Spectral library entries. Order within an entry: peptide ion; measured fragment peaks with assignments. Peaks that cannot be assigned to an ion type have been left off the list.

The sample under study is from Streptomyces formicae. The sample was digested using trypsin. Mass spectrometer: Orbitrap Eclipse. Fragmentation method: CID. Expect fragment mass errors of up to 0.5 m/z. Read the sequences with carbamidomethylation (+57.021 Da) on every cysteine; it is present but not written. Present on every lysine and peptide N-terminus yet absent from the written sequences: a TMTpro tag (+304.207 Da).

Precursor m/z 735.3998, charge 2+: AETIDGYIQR
* 579.42 915 (y4)
* 636.34 9999 (y5)
* 637.34 5078 (y5 M+1)
* 726.46 5073 (p-H2O²⁺)
* 834.50 8730 (b5)
* 835.44 1235 (b5 M+1)
* 1054.55 940 (b7)
* 1094.48 1175 (y9)
* 1295.70 1315 (b9)
Certainty: 0.99

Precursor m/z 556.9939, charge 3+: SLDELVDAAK
* 354.69 203 (y4²⁺)
* 431.67 1351 (b5²⁺)
* 451.31 6025 (y1)
* 451.89 231 (y6-H2O²⁺)
* 481.32 4746 (b6²⁺)
* 504.29 415 (y2-H2O)
* 522.38 3481 (y2)
* 523.32 715 (y2 M+1)
* 538.77 1262 (b7²⁺)
* 574.29 3859 (b8²⁺)
* 593.45 456 (y3)
* 600.82 308 (b9-H2O²⁺)
* 609.98 9999 (b9²⁺)
* 708.42 1393 (y4)
* 749.35 234 (b4)
* 862.59 826 (b5)
* 863.55 115 (b5 M+1)
Certainty: 0.99

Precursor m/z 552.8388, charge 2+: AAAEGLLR
* 175.06 1076 (y1)
* 271.16 632 (y2-NH3)
* 348.16 674 (a1)
* 376.23 2359 (b1)
* 447.35 888 (b2)
* 458.33 9999 (y4)
* 518.32 1559 (b3)
* 543.77 9013 (p-H2O²⁺)
* 587.34 713 (y5)
* 647.33 7967 (b4)
* 658.44 624 (y6)
* 704.34 2882 (b5)
* 705.30 636 (b5 M+1)
* 729.45 2942 (y7)
* 817.51 5442 (b6)
* 930.51 4312 (b7)
Certainty: 0.99

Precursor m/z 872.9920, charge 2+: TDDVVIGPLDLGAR
* 416.25 7455 (y4)
* 521.30 3784 (b2)
* 627.40 1086 (y6-NH3)
* 636.33 7919 (b3)
* 735.39 5888 (b4)
* 741.46 2342 (y7)
* 780.53 950 (y8-H2O)
* 798.45 8168 (y8)
* 799.28 1203 (y8 M+1)
* 834.44 9306 (b5)
* 835.51 1483 (b5 M+1)
* 863.99 5009 (p-H2O²⁺)
* 911.54 4397 (y9)
* 912.46 734 (y9 M+1)
* 947.54 8593 (b6)
* 948.50 1163 (b6 M+1)
* 1004.58 2795 (b7)
* 1010.69 4714 (y10)
* 1109.70 9999 (y11)
* 1110.71 1200 (y11 M+1)
* 1224.73 6762 (y12)
* 1225.73 983 (y12 M+1)
* 1329.72 9516 (b10)
* 1339.64 2098 (y13)
Certainty: 0.99

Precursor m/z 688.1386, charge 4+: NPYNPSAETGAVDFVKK
* 419.27 1737 (b1)
* 442.38 9359 (y2²⁺)
* 451.31 6796 (y1)
* 589.32 1854 (b8²⁺)
* 622.88 9999 (y5²⁺)
* 640.31 1990 (b9²⁺)
* 651.28 1699 (a3)
* 653.38 3498 (y13³⁺)
* 659.50 2129 (b10-H2O²⁺)
* 672.46 6064 (y6²⁺)
* 679.38 7670 (b3)
* 703.87 3833 (b11²⁺)
* 708.01 2700 (y7²⁺)
* 736.48 6650 (y8²⁺)
* 753.35 7514 (b12²⁺)
* 786.90 2226 (y9²⁺)
* 793.39 6630 (b4)
* 794.45 3767 (b4 M+1)
* 851.46 1610 (y10²⁺)
* 884.86 2685 (b14²⁺)
* 933.87 5248 (b15²⁺)
* 979.55 1222 (y13²⁺)
Certainty: 0.99